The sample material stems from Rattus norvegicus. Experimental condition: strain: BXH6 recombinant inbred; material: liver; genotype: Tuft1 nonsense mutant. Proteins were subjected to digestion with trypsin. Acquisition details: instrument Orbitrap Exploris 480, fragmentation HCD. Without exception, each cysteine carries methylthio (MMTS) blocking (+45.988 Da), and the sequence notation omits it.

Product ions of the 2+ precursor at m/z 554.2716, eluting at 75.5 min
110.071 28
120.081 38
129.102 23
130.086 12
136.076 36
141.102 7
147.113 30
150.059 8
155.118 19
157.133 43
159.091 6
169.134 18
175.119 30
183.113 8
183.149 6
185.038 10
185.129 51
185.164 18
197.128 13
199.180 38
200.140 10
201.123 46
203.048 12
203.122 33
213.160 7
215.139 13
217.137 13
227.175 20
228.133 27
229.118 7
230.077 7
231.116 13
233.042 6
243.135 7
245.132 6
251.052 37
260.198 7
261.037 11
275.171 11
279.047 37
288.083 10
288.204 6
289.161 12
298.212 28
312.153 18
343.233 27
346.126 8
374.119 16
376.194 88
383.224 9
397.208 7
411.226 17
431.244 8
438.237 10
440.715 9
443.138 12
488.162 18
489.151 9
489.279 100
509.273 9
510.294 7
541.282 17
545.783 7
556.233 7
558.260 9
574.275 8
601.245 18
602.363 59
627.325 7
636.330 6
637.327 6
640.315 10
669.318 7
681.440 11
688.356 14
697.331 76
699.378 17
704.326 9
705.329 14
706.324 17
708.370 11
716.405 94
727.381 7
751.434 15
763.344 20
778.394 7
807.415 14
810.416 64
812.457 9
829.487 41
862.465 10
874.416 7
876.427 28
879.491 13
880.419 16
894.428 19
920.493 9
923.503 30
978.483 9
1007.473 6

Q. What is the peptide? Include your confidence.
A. ECLNLLSNR
Confidence in the match: 0.99

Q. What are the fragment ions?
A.
175.12 y1
251.05 a2
261.04 b2-H2O
279.05 b2
289.16 y2
374.12 b3-H2O
376.19 y3
488.16 b4-H2O
489.15 b4-NH3
489.28 y4
601.25 b5-H2O
602.36 y5
699.38 y6-NH3
716.41 y6
812.46 y7-NH3
829.49 y7
978.48 y8

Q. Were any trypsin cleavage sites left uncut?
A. None present.

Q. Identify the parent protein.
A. Metaxin (Mtx3, A0ABK0LPS2), residues 175 to 183.